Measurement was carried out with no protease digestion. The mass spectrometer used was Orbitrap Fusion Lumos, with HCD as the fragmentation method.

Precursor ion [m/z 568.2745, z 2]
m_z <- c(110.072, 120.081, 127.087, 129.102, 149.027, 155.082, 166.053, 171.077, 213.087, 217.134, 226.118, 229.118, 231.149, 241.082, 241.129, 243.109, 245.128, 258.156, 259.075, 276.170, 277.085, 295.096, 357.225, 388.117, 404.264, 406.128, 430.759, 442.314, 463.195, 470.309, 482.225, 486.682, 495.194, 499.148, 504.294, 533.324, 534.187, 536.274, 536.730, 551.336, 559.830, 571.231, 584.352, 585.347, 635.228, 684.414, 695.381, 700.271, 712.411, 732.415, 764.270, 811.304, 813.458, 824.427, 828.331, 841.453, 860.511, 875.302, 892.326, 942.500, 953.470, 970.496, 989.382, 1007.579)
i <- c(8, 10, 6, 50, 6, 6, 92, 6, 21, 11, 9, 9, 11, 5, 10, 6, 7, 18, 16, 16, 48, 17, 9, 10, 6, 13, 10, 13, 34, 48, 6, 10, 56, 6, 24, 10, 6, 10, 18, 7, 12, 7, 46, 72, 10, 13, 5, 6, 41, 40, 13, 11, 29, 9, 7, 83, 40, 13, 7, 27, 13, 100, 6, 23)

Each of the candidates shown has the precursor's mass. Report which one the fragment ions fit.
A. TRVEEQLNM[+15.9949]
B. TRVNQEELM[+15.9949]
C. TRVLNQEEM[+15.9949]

Candidate C, TRVLNQEEM[+15.9949]. Matching b and y ions: 4 for A, 4 for B and 9 for C.

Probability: 99%
Annotation: {"y1": 166.05, "b2-17": 241.13, "internal-NQ": 243.11, "b2": 258.16, "y2-18": 277.09, "y2": 295.10, "b3": 357.23, "y3-18": 406.13, "a4": 442.31, "b4": 470.31, "y4-18": 534.19, "precursor-64^2+": 536.27, "b5": 584.35, "a6": 684.41, "b6-17": 695.38, "b6": 712.41, "a7": 813.46, "b7-17": 824.43, "b7": 841.45, "a8": 942.50, "b8-17": 953.47, "b8": 970.50}